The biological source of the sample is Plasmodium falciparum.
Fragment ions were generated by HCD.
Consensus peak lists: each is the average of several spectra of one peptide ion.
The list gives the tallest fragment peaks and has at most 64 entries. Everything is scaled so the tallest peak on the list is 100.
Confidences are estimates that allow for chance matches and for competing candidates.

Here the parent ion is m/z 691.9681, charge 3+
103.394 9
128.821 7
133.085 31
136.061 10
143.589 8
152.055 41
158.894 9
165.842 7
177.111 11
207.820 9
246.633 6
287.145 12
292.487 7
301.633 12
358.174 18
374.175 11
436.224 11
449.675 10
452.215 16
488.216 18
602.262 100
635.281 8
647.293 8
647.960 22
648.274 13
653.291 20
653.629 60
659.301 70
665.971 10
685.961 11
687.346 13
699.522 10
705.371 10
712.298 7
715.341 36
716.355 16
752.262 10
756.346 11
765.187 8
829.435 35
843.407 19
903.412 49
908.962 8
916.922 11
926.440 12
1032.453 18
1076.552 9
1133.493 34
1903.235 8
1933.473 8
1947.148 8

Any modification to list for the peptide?
Yes. What should be reported: an iTRAQ 4-plex tag on the N-terminus and phosphorylation on S10.

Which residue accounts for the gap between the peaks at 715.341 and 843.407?
The peaks are 128.066 apart, matching glutamine (Q) with residue mass 128.059.

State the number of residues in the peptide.
Length: 15 residues.

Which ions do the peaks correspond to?
y4++ 287.15, b2 374.18, y3 436.22, y7-H3PO4++ 452.22, b3 488.22, b4 602.26, parent-H3PO4+++ 659.30, parent-H2O+++ 685.96, a5 687.35, b5 715.34, b5 isotope 716.36, y6-H3PO4 756.35, b6 843.41, y7-H3PO4 903.41, b7-H2O 926.44, y8-H3PO4 1032.45, y9-H3PO4 1133.49

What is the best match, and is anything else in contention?
1) (itraq4)-NDNNLQTEFS(ph)NHNFR: 0.99

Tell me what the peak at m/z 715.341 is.
m/z 715.341, ion b5, the first 5 residues (NDNNL), charge 1+.